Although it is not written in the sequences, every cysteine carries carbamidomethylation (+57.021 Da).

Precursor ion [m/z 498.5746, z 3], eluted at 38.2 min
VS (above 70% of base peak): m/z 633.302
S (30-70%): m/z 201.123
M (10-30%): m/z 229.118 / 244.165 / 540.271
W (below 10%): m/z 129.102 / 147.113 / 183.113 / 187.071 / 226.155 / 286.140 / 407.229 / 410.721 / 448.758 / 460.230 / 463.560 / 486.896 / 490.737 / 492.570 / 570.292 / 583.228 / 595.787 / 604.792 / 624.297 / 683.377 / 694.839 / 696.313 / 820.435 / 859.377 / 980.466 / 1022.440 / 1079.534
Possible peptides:
  DLGEVCHLYYPK | 99%
PTMs: only the fixed ones
Formula: C68H100N16O20S
Calculated monoisotopic mass: 1492.7021 Da
Error: -0.1 ppm
Intensity explained: 91%
Fragment matches:
129.102 y1-H2O
147.113 y1
187.071 GE internal
201.123 a2
226.155 y2-H2O
229.118 b2
244.165 y2
286.140 b3
407.229 y3
410.721 y6^2
460.230 y11^3
490.737 y7^2
492.570 parent-H2O^3
540.271 y8^2
570.292 y4
595.787 y9-H2O^2
604.792 y9^2
624.297 y10-H2O^2
633.302 y10^2
683.377 y5
820.435 y6
980.466 y7
1079.534 y8

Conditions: Recorded for this sample: run type: standard. The peptide ions were fragmented by HCD. Material: synthetic peptides.